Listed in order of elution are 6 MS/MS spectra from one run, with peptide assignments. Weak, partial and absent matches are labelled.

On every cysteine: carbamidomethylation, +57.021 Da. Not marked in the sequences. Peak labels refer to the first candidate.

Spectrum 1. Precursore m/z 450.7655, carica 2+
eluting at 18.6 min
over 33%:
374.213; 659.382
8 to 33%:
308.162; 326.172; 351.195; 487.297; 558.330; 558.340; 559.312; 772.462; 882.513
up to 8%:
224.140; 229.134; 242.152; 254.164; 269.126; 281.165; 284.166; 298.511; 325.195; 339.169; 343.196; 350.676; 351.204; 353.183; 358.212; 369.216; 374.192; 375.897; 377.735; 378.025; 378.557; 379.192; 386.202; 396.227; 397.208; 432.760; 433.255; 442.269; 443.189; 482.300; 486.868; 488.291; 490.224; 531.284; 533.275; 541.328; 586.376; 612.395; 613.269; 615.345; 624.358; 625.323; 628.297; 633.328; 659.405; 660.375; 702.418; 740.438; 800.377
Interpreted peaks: 374.21 = y4, 487.30 = y5, 659.38 = y7, 772.46 = y8, 242.15 = b2, 343.20 = b3, 377.74 = y8-H2O²⁺, 224.14 = b2-H2O, 326.17 = b3-NH3, 396.23 = b4-H2O, 397.21 = b4-NH3
Sequences that fit:
- QLTAIAGAR [99%]

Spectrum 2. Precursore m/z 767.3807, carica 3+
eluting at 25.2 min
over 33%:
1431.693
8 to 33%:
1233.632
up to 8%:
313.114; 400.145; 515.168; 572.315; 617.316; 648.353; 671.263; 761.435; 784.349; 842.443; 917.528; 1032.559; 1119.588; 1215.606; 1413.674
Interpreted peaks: 572.32 = y6, 842.44 = y9
Sequences that fit:
- YYKGSAQEPGYLTAAQAASAPR [60%]

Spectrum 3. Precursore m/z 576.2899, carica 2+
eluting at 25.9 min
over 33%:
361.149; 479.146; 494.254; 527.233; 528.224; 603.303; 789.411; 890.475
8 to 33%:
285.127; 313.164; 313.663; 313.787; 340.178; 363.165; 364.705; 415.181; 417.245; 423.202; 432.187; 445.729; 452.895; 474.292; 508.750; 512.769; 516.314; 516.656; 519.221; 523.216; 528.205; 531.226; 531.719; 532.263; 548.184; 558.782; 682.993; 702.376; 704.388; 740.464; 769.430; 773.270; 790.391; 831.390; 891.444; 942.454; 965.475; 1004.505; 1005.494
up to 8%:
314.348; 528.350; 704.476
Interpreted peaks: 417.25 = y3, 532.26 = y4, 603.30 = y5, 702.38 = y6, 789.41 = y7, 890.48 = y8, 445.73 = y8²⁺, 1004.51 = y10, 363.17 = b4, 432.19 = b5-H2O
Sequences that fit:
- FGGTSVADLER [99%]

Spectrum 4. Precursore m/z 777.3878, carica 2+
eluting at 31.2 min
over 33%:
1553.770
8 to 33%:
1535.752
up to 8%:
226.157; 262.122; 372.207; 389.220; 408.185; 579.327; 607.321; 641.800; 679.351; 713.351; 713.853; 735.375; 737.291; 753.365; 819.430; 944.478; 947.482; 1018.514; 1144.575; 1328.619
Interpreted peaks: 735.38 = y6, 1018.51 = y9, 1328.62 = y11, 713.35 = y12²⁺, 226.16 = b2, 389.22 = b3, 607.32 = b5, 579.33 = a5, 713.85 = y12²⁺+i
Sequences that fit:
- KPYFAPDEANVFR [90%]

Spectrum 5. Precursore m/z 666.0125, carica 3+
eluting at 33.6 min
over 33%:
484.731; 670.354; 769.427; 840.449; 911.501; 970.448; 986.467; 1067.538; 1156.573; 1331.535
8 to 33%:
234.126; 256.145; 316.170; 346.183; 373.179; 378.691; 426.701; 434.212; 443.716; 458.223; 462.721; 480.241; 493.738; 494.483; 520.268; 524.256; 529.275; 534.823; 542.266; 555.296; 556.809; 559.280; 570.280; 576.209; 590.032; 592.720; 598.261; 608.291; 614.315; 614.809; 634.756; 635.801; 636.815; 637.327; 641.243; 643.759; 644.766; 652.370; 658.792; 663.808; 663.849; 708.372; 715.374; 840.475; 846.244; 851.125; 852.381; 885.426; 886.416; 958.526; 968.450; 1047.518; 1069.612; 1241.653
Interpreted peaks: 670.35 = y6, 769.43 = y7, 840.45 = y8, 911.50 = y9, 378.69 = b6²⁺, 885.43 = b7, 986.47 = b8, 493.74 = b8²⁺, 1156.57 = b10, 614.32 = b11²⁺, 663.85 = b12²⁺, 637.33 = b5-H2O, 434.21 = b7-H2O²⁺, 968.45 = b8-H2O, 484.73 = b8-H2O²⁺, 1067.54 = b9-H2O, 570.28 = b10-NH3²⁺
Sequences that fit:
- TRWNPTETVAAVTDLHGK [90%]

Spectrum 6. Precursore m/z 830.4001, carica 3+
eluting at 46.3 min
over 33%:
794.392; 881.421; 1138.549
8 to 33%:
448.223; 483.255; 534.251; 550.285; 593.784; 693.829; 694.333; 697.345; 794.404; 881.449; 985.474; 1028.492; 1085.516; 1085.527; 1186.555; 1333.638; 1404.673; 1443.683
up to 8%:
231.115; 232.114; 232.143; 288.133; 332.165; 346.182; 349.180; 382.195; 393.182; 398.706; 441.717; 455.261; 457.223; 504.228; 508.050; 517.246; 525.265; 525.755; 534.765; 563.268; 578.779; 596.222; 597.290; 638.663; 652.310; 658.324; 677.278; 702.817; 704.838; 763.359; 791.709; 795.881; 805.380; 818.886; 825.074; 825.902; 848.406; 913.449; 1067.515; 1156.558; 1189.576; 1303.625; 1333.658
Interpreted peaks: 232.14 = y2, 346.18 = y3, 697.35 = y6, 349.18 = y6²⁺, 794.39 = y7, 881.42 = y8, 1028.49 = y9, 1085.52 = y10, 1186.56 = y11, 593.78 = y11²⁺, 1333.64 = y12, 483.26 = b5, 597.29 = b6, 913.45 = b9, 1085.53 = b11, 1156.56 = b12, 1303.63 = b13, 1404.67 = b14, 534.25 = y10-H2O²⁺, 658.32 = y12-H2O²⁺, 693.83 = y13-H2O²⁺, 694.33 = y13-NH3²⁺, 1067.52 = b11-H2O, 1138.55 = b12-H2O, 1443.68 = b15-H2O, 455.26 = a5
Sequences that fit:
- TPANVNTTNATAFTGFSPFGFNGR [99%]

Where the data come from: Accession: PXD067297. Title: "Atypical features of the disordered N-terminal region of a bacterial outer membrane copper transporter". Sample from Caulobacter vibrioides NA1000. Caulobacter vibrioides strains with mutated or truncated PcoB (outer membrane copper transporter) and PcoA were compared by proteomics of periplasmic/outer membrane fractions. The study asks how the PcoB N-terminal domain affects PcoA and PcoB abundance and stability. Recorded for this sample: strain: NA1000; medium: PYE. The digest was prepared with trypsin. Instrument used: timsTOF Pro.